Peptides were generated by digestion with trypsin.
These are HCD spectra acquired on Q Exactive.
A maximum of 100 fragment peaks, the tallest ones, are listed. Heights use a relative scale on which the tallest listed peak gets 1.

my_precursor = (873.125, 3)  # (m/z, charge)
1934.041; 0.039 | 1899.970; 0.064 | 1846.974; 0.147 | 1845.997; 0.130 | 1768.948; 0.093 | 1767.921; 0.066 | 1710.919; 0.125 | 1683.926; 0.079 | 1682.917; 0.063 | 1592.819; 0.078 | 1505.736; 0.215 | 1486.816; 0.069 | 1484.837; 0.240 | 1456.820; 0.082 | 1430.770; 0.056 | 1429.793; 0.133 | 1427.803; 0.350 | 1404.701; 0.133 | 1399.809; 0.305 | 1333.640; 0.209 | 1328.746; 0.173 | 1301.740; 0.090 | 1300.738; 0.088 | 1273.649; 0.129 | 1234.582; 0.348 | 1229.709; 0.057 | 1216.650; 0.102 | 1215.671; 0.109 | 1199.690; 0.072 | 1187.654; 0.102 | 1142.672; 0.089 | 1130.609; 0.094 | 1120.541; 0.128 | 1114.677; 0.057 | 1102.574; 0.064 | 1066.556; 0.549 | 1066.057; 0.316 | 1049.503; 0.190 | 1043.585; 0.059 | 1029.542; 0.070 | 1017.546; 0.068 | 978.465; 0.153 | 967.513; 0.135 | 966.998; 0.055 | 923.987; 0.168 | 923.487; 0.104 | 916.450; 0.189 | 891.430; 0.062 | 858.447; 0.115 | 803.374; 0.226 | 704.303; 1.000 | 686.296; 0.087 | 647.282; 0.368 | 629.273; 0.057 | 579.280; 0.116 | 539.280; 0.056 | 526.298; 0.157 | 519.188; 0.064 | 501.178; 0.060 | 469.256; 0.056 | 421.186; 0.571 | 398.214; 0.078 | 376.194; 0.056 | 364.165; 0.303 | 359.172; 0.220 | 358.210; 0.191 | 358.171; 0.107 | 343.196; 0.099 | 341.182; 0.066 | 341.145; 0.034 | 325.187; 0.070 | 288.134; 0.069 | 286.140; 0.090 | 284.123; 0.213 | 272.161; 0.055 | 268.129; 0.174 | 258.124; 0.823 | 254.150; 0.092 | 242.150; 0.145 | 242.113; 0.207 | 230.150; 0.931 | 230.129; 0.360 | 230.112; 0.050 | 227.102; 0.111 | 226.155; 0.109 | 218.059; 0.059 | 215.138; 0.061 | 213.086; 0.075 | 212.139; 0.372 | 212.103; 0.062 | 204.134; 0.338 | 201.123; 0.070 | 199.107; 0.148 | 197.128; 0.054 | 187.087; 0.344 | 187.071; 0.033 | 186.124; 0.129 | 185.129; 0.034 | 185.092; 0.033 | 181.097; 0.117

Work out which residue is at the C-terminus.
Lysine (K).

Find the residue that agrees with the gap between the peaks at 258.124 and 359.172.
Observed 101.048, residue mass 101.048, matched to threonine (T).

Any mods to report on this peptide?
The answer is yes: carbamidomethylation on C22.

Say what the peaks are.
204.134	y2
364.165	y3
421.186	y4
647.282	y6
704.303	y7
803.374	y8
916.450	y9
1029.542	y10
1273.649	y12
1592.819	y14
923.487	y17++
966.998	y18++
1066.057	y20++
258.124	b2
359.172	b3
186.124	y2-H2O
629.273	y6-H2O
686.296	y7-H2O
469.256	b4-H2O
230.129	a2
242.113	internal SPG
254.150	internal PGV
268.129	internal PTS-H2O
284.123	internal GPE
286.140	internal PTS
341.145	internal GPEG
341.182	internal SPGV
358.210	internal PFI
501.178	internal PEGC[Carbamidomethyl]G
539.280	internal PTSPGV
923.987	y17++ M+1
1066.556	y20++ M+1

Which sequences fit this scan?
{"AWTKPTSPGVYRPFILVGPEGC[Carbamidomethyl]GK": "99%"}
Probably mixed in: IQTAVNAASSWLESNR (2+), giving b2 242.150, b3 343.196, y3 376.194, y7 891.430, y8 978.465, y9 1049.503, y10 1120.541, y11 1234.582, y14 1505.736